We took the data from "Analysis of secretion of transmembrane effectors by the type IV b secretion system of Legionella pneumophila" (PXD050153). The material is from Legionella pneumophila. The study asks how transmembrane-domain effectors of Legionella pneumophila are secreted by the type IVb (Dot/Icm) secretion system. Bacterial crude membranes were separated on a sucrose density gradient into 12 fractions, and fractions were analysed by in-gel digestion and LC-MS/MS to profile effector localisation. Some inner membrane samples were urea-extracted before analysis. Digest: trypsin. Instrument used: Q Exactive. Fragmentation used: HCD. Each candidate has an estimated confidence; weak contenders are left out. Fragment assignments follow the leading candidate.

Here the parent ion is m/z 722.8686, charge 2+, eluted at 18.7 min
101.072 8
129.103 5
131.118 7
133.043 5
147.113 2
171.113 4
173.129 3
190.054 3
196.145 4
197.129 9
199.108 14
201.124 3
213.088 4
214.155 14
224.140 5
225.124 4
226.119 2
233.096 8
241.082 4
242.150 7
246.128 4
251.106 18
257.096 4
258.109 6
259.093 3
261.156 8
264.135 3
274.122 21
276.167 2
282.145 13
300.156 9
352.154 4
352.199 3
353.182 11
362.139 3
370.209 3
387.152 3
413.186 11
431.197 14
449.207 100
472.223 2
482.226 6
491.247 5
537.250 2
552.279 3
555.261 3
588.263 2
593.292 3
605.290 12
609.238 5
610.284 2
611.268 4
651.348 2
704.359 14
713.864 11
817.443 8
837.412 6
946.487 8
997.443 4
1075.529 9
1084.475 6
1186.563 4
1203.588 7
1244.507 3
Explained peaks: 147.113 is y1; 261.156 is y2; 491.247 is y4; 605.290 is y5; 704.359 is y6; 817.443 is y7; 946.487 is y8; 1075.529 is y9; 1203.588 is y10; 242.150 is b2; 370.209 is b3; 129.103 is y1-H2O; 588.263 is y5-NH3; 1186.563 is y10-NH3; 593.292 is y10-H2O^2; 224.140 is b2-H2O; 225.124 is b2-NH3; 352.199 is b3-H2O; 353.182 is b3-NH3; 482.226 is b4-NH3; 610.284 is b5-H2O; 611.268 is b5-NH3; 101.072 is a1; 214.155 is a2; 713.864 is p-H2O^2; 387.152 is QEE internal
Potential peptides: {"QLQEEIVNTENK": "99%"}
Precursor error: +1.5 ppm | Share of listed intensity explained: 35% | Bonds covered: 9 of 11 | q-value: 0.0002 | Precursor neutral mass: 1443.723 Da